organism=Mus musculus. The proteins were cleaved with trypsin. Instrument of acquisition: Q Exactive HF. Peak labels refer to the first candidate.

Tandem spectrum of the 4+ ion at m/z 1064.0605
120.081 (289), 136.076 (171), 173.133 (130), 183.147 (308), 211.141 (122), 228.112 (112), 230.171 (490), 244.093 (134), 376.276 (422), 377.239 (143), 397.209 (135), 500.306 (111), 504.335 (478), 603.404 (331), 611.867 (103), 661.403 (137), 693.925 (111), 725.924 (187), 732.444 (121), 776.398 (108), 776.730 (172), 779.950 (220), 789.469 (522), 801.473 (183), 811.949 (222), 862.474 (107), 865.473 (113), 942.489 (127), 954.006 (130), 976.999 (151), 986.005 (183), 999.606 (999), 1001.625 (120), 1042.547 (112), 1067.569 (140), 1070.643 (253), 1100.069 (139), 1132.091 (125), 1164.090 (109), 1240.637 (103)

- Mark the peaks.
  {"y1 +K(tmt)": 376.276, "y2 +Q": 504.335, "y3 +V": 603.404, "y4 +E": 732.444, "y5 +G": 789.469, "y7 +PI": 999.606, "y7 2+": 500.306, "y8 +A": 1070.643, "b5": 865.473, "b6 2+ +K(tmt)": 611.867, "b7 2+ +V": 661.403, "b8 2+ +E": 725.924, "b10 2+ +GD": 811.949, "b11 2+ +T": 862.474, "b12 2+ +C(cam)": 942.489, "b13 2+ +S": 986.005, "b14 2+ +L": 1042.547, "b16 2+ +NE": 1164.090, "b5-CH4SO": 801.473, "b13-H2O 2+": 976.999, "internal NE": 244.093, "internal PIGE": 397.209, "imm. F": 120.081, "imm. Y": 136.076, "tag ion": 230.171}

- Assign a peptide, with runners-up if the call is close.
  (tmt)-M(ox)FILDK(tmt)VEGDTC(cam)SLNEFSITGSTYAPIGEVQK(tmt)
P(correct): 98%

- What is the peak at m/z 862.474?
  That's b11 2+ at m/z 862.474, in other words the first 11 residues (MFILDKVEGDT), charge 2+.